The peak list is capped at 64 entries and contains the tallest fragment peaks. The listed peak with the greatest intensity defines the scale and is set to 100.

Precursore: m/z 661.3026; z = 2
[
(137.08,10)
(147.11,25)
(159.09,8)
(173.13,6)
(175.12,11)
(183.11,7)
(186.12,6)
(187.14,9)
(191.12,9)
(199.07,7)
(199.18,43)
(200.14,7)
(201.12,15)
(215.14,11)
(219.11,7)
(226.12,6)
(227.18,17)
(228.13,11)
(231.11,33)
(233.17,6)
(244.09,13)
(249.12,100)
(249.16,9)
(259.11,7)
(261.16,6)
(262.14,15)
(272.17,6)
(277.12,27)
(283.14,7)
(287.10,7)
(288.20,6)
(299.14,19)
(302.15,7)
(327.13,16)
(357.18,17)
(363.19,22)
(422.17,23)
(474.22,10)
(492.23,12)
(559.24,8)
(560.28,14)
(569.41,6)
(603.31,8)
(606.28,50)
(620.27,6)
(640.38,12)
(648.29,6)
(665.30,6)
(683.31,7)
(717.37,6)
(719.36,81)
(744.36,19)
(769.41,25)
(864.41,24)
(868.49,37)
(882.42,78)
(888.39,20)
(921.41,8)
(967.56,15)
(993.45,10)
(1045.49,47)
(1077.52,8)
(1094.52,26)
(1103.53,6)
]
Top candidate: EFYYLNETDK (very high)
Modifications: none
Elemental formula: C61H84N12O21
Precursor error: +2.5 ppm
Cleavages seen: 8 of 9
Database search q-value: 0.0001
Order taken from the database: E1-F2
Peak assignments:
[
(137.08,10) = unknown
(147.11,25) = y1
(159.09,8) = unknown
(173.13,6) = unknown
(175.12,11) = unknown
(183.11,7) = unknown
(186.12,6) = unknown
(187.14,9) = unknown
(191.12,9) = unknown
(199.07,7) = unknown
(199.18,43) = unknown
(200.14,7) = internal LN-CO
(201.12,15) = unknown
(215.14,11) = unknown
(219.11,7) = unknown
(226.12,6) = unknown
(227.18,17) = unknown
(228.13,11) = internal LN
(231.11,33) = unknown
(233.17,6) = unknown
(244.09,13) = internal NE
(249.12,100) = a2
(249.16,9) = unknown
(259.11,7) = b2-H2O
(261.16,6) = unknown
(262.14,15) = y2
(272.17,6) = unknown
(277.12,27) = b2
(283.14,7) = unknown
(287.10,7) = unknown
(288.20,6) = unknown
(299.14,19) = internal YY-CO
(302.15,7) = unknown
(327.13,16) = internal YY
(357.18,17) = internal LNE
(363.19,22) = y3
(422.17,23) = b3-H2O
(474.22,10) = y4-H2O
(492.23,12) = y4
(559.24,8) = unknown
(560.28,14) = unknown
(569.41,6) = unknown
(603.31,8) = unknown
(606.28,50) = y5
(620.27,6) = unknown
(640.38,12) = unknown
(648.29,6) = unknown
(665.30,6) = unknown
(683.31,7) = unknown
(717.37,6) = unknown
(719.36,81) = y6
(744.36,19) = unknown
(769.41,25) = unknown
(864.41,24) = y7-H2O
(868.49,37) = unknown
(882.42,78) = y7
(888.39,20) = unknown
(921.41,8) = unknown
(967.56,15) = unknown
(993.45,10) = unknown
(1045.49,47) = y8
(1077.52,8) = unknown
(1094.52,26) = unknown
(1103.53,6) = unknown
]

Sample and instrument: Sample details: organism: Plasmodium falciparum; strain: NF54; extract: streptavidin pull-down of biotinylated proteins; method: nanoLC-MS/MS Orbitrap Exploris 480 DDA positive mode. The peptides result from digestion with trypsin. Fragment ions were generated by HCD.